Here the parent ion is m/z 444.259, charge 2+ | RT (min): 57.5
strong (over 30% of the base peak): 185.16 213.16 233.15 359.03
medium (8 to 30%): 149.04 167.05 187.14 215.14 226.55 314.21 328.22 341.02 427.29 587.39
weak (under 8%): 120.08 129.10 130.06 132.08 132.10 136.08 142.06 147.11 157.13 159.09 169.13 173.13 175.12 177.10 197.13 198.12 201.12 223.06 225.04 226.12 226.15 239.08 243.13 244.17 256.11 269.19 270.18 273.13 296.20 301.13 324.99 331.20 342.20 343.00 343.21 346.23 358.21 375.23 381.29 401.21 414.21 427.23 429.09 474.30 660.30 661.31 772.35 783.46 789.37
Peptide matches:
  NWIVTVR - fairly confident, 85%
Mods: none | Chemical formula: C41H66N12O10 | Theoretical neutral mass: 886.5025 Da | Explained intensity: 9% | Precursor neutral mass: 886.503 Da | Residues whose order the peaks leave open: N1-W2, T5-V6
Peaks accounted for: 587.39: y5 | 474.30: y4 | 273.13: a2 | 159.09: imm(W) | 175.12: y1 | 375.23: y3 | 301.13: b2 | 414.21: b3 | 358.21: y3-17

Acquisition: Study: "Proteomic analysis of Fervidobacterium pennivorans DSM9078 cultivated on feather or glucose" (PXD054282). Source species: Fervidobacterium pennivorans DSM 9078. Protease: trypsin. Run on Orbitrap Exploris 480.